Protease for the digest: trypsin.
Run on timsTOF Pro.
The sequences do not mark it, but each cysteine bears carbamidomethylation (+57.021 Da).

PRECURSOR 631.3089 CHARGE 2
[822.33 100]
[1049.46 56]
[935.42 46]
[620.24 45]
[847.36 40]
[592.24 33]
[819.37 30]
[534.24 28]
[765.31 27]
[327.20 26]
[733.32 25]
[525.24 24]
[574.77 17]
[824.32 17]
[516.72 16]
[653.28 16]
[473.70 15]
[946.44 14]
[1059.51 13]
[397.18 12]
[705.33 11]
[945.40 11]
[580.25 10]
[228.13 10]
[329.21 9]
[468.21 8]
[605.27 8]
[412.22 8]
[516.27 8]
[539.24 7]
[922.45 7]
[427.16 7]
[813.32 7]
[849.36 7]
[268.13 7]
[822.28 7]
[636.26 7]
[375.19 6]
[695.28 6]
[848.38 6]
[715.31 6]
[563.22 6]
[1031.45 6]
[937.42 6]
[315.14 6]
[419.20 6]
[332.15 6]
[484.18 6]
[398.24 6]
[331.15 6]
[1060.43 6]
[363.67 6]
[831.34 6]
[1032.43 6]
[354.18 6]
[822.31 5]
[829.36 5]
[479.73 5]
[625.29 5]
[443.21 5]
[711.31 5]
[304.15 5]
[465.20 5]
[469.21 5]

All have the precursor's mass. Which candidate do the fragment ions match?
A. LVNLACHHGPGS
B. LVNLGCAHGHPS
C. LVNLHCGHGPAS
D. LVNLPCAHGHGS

B (LVNLGCAHGHPS). A count of matched b and y ions gives 7 for A, 13 for B, 7 for C and 7 for D.

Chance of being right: 99%
Annotation:
  822.33 y8
  1049.46 y10
  935.42 y9
  534.24 y5
  765.31 y7
  327.20 b3
  525.24 y10^2
  574.77 y11^2
  516.72 y10-NH3^2
  1059.51 b10
  397.18 y4
  228.13 internal-NL
  468.21 y9^2
  605.27 y6
  922.45 b9
  1031.45 y10-H2O
  1032.43 y10-NH3